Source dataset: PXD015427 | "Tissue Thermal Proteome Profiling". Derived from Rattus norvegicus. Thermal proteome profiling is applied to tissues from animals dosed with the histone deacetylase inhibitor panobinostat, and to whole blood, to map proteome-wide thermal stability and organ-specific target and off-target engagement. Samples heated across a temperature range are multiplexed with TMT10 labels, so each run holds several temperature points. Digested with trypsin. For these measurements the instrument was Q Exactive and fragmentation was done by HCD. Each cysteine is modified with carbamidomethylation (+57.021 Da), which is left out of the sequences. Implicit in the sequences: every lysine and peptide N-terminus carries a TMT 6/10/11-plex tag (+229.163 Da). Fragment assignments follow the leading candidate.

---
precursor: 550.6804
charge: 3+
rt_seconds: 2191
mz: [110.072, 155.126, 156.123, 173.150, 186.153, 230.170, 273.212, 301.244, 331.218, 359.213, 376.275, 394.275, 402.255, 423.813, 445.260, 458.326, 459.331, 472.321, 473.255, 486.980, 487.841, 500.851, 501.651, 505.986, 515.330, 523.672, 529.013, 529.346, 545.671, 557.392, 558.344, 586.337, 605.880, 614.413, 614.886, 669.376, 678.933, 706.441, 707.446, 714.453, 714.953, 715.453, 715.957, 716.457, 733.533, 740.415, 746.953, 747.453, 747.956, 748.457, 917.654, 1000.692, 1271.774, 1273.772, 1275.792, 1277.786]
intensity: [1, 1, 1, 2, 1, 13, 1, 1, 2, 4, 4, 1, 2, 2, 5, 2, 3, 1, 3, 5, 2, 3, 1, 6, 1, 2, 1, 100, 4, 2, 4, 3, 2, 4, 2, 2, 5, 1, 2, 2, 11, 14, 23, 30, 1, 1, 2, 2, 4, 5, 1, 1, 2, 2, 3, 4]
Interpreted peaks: 230.170 = tag ion, 331.218 = a1, 359.213 = b1, 376.275 = y1, 423.813 = y3 2+, 445.260 = a2, 459.331 = y4 2+, 473.255 = b2, 529.346 = parent-CH4SO 3+, 558.344 = a3, 586.337 = b3, 669.376 = b4-CH4SO, 733.533 = y2, 740.415 = b5-CH4SO, 917.654 = y4, 1000.692 = y5-CH4SO
Possible peptides:
* ENLM[+15.9949]ALKK - high
PTMs: oxidation on M4
Calculated mass: 1649.0154 Da
Precursor error: +2.4 ppm
Share of listed intensity explained: 48%
Backbone bonds with an ion: 7 of 7
Protein match: Palmitoyl-protein thioesterase 1 (Ppt1, P45479)
Location: 217-224